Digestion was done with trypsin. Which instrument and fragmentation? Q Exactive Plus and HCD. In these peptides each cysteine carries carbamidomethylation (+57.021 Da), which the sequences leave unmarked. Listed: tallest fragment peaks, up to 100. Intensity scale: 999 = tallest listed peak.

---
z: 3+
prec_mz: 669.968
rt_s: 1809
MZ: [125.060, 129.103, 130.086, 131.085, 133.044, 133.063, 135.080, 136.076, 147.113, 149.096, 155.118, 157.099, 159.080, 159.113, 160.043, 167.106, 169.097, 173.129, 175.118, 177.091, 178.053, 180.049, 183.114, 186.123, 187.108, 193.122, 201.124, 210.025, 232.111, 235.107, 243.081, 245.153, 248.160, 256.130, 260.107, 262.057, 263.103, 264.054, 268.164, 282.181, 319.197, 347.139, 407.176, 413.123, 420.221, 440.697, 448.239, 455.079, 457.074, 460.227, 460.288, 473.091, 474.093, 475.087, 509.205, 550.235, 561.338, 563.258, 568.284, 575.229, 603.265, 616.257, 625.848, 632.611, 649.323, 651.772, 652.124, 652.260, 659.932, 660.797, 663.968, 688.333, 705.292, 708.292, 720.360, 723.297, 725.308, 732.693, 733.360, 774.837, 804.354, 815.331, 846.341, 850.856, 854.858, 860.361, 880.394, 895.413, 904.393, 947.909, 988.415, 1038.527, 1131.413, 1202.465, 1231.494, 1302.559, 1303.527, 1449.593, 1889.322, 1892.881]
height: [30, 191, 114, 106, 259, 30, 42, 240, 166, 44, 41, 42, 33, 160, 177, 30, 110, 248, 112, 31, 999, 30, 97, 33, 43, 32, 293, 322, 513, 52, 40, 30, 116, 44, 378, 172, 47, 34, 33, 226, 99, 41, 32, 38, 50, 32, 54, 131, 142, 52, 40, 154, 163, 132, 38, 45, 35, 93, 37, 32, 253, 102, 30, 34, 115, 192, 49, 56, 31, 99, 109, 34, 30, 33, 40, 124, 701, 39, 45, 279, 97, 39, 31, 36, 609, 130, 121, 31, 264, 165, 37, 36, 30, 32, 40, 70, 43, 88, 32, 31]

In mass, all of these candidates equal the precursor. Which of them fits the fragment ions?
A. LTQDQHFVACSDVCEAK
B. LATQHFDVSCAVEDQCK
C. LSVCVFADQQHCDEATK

C

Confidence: 0.99
Annotation: y1 = 147.11 | y2 = 248.16 | y3 = 319.20 | y4 = 448.24 | y5 = 563.26 | y6 = 723.30 | y7 = 860.36 | y8 = 988.42 | y10 = 1231.49 | y10++ = 616.26 | y11 = 1302.56 | y11++ = 651.77 | y12 = 1449.59 | y12++ = 725.31 | y13++ = 774.84 | y14++ = 854.86 | y15++ = 904.39 | y15+++ = 603.27 | y16++ = 947.91 | b2 = 201.12 | b4 = 460.23 | y1-H2O = 129.10 | y1-NH3 = 130.09 | y6-H2O = 705.29 | y9-NH3++ = 550.24 | y14-NH3++ = 846.34 | b2-H2O = 183.11 | b3-H2O = 282.18 | a2 = 173.13 | p-H2O+++ = 663.97 | internal SVC = 347.14 | internal CVF = 407.18 | internal HCD = 413.12 | Imm-C(cam) = 133.04